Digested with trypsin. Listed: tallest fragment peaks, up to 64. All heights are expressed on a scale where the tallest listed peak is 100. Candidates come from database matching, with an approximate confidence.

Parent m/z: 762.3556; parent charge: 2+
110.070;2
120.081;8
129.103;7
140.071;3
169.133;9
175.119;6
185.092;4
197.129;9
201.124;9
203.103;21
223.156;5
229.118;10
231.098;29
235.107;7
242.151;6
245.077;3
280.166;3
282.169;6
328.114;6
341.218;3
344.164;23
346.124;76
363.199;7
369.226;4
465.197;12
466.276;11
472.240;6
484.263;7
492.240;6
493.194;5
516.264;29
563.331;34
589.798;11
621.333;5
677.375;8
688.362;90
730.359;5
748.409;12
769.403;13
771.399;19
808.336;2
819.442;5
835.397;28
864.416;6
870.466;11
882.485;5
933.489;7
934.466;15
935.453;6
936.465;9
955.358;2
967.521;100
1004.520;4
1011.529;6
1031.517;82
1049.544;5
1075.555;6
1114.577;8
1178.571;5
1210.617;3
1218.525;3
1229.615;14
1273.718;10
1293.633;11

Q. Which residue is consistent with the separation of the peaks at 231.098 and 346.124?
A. The match is aspartate (D): gap 115.026, residue mass 115.027.

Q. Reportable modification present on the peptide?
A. Yes, this peptide carries oxidation on M7.

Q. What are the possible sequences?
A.
* TEDFPVM[Oxidation]PVETSR (99%)

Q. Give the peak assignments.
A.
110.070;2 [unassigned]
120.081;8 [immonium F]
129.103;7 [unassigned]
140.071;3 [unassigned]
169.133;9 [internal PV-CO]
175.119;6 [y1]
185.092;4 [unassigned]
197.129;9 [internal PV]
201.124;9 [internal VE-CO]
203.103;21 [a2]
223.156;5 [unassigned]
229.118;10 [internal VE]
231.098;29 [b2]
235.107;7 [unassigned]
242.151;6 [unassigned]
245.077;3 [internal ED]
280.166;3 [unassigned]
282.169;6 [unassigned]
328.114;6 [b3-H2O]
341.218;3 [unassigned]
344.164;23 [internal PVM[Oxidation]]
346.124;76 [b3]
363.199;7 [y3]
369.226;4 [unassigned]
465.197;12 [a4]
466.276;11 [unassigned]
472.240;6 [unassigned]
484.263;7 [y9-CH4SO++]
492.240;6 [y4]
493.194;5 [b4]
516.264;29 [y9++]
563.331;34 [unassigned]
589.798;11 [y10++]
621.333;5 [unassigned]
677.375;8 [unassigned]
688.362;90 [y6]
730.359;5 [prec-CH4SO++]
748.409;12 [unassigned]
769.403;13 [unassigned]
771.399;19 [y7-CH4SO]
808.336;2 [unassigned]
819.442;5 [unassigned]
835.397;28 [y7]
864.416;6 [unassigned]
870.466;11 [y8-CH4SO]
882.485;5 [unassigned]
933.489;7 [unassigned]
934.466;15 [y8]
935.453;6 [unassigned]
936.465;9 [unassigned]
955.358;2 [unassigned]
967.521;100 [y9-CH4SO]
1004.520;4 [unassigned]
1011.529;6 [unassigned]
1031.517;82 [y9]
1049.544;5 [unassigned]
1075.555;6 [unassigned]
1114.577;8 [unassigned]
1178.571;5 [unassigned]
1210.617;3 [unassigned]
1218.525;3 [unassigned]
1229.615;14 [y11-CH4SO]
1273.718;10 [unassigned]
1293.633;11 [unassigned]
Likely also present: KEVDPSLLEAQAANAANPPPPR (3+), giving y3 369.226, y4 466.276, b4 472.240, y5 563.331, y6 677.375, y7 748.409, b7 769.403, y8 819.442, y9 933.489, y10 1004.520, b9 1011.529